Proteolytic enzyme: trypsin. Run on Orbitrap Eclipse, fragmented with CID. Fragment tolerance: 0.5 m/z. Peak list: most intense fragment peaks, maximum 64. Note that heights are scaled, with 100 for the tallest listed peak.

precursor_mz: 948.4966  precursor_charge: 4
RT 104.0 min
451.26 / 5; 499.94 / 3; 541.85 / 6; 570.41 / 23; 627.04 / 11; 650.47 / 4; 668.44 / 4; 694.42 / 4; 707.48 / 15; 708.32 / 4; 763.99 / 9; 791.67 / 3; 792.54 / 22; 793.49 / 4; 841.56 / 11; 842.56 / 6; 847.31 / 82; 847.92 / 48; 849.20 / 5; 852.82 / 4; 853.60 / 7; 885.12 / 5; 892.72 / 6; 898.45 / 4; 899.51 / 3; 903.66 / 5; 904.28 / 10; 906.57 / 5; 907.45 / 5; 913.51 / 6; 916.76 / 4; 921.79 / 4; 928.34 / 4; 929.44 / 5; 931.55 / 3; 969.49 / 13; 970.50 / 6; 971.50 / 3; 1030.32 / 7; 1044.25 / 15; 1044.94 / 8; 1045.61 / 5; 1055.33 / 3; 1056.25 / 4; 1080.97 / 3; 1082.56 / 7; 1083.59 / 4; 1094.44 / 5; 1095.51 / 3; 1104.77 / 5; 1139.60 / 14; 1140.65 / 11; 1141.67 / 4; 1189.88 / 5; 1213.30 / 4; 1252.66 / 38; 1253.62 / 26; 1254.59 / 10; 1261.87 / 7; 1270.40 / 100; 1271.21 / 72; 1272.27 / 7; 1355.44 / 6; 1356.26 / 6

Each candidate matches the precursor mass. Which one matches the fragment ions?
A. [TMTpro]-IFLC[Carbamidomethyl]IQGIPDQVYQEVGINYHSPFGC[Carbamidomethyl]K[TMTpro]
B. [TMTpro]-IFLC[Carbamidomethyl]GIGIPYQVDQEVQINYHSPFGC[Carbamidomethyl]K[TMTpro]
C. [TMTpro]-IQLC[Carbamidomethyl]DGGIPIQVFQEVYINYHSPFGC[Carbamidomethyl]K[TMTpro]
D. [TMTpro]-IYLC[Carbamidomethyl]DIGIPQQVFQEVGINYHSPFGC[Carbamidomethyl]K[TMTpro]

Choice D, [TMTpro]-IYLC[Carbamidomethyl]DIGIPQQVFQEVGINYHSPFGC[Carbamidomethyl]K[TMTpro]. Count the b and y ions that match: 13 for A, 7 for B, 8 for C and 20 for D.

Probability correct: 0.99
Interpreted peaks: y(1) at 451.26; b(7)++ at 570.41; b(8)++ at 627.04; y(3) at 668.44; b(3) at 694.42; y(9)++ at 707.48; y(10)++ at 763.99; y(11)++ at 792.54; y(19)+++ at 847.31; y(13)++ at 906.57; b(5) at 969.49; y(15)++ at 1044.25; b(6) at 1082.56; b(6) isotope at 1083.59; b(16)++ at 1104.77; b(7) at 1139.60; b(7) isotope at 1140.65; b(8) at 1252.66; b(8) isotope at 1253.62; y(19)++ at 1270.40